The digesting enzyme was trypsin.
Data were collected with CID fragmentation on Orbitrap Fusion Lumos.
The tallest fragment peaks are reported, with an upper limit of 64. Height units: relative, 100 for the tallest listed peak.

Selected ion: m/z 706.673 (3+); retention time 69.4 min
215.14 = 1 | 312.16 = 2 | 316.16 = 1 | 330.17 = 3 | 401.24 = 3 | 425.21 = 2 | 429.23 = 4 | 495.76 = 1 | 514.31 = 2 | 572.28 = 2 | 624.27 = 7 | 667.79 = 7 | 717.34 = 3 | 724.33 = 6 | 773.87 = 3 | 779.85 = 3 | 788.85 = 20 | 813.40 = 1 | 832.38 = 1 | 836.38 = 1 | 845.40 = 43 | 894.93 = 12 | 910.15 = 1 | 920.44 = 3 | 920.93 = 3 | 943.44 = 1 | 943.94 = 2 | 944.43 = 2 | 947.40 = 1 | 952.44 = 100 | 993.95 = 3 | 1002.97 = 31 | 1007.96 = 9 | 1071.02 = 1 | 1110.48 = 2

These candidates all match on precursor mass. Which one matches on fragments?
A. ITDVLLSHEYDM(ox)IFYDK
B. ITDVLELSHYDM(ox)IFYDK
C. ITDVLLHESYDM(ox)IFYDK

ITDVLELSHYDM(ox)IFYDK, listed as B.

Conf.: very high
Annotation: 215.14 -> b2+, 312.16 -> b3-H2O+, 330.17 -> b3+, 401.24 -> a4+, 425.21 -> y3+, 429.23 -> b4+, 495.76 -> b9-H2O++, 572.28 -> y4+, 624.27 -> y9++, 667.79 -> y10++, 717.34 -> b12++, 724.33 -> y11++, 773.87 -> b13++, 779.85 -> y12-H2O++, 788.85 -> y12++, 813.40 -> y13-CH4SO++, 845.40 -> y13++, 894.93 -> y14++, 920.44 -> y15-CH4SO++, 943.44 -> y15-H2O++, 943.94 -> y15-NH3++, 952.44 -> y15++, 993.95 -> y16-H2O++, 1002.97 -> y16++, 1110.48 -> y8+